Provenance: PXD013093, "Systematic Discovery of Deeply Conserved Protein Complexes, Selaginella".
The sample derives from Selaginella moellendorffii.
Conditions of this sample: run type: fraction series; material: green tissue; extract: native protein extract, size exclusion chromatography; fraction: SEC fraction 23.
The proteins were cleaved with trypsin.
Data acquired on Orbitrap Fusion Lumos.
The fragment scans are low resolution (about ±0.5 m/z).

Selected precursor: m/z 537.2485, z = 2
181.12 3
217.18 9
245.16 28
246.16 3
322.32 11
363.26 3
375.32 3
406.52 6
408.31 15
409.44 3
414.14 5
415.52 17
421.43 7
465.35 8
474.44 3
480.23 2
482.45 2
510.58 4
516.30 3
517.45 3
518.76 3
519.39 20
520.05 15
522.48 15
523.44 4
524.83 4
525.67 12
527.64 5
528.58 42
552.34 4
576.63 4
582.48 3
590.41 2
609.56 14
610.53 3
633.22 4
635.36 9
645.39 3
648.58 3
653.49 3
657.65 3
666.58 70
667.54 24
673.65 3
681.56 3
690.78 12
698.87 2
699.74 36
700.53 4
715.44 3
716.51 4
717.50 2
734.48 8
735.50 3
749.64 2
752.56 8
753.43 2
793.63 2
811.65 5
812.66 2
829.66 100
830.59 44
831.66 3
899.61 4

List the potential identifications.
DEYGSTVFR [99%]

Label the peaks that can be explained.
mz,ion
322.32,y2
421.43,y3
522.48,y4
609.56,y5
666.58,y6
829.66,y7
415.52,y7^2+
245.16,b2
408.31,b3
465.35,b4
552.34,b5
653.49,b6
752.56,b7
899.61,b8
648.58,y6-18
811.65,y7-18
635.36,b6-18
734.48,b7-18
217.18,a2
528.58,p-18^2+
409.44,b3 isotope
523.44,y4 isotope
610.53,y5 isotope
667.54,y6 isotope
735.50,b7-18 isotope
753.43,b7 isotope
830.59,y7 isotope

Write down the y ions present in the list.
y2, y3, y4, y5, y6 and y7.

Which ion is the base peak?
The peak at m/z 829.66 belongs to y7, i.e. the last 7 residues (YGSTVFR), charge 1+.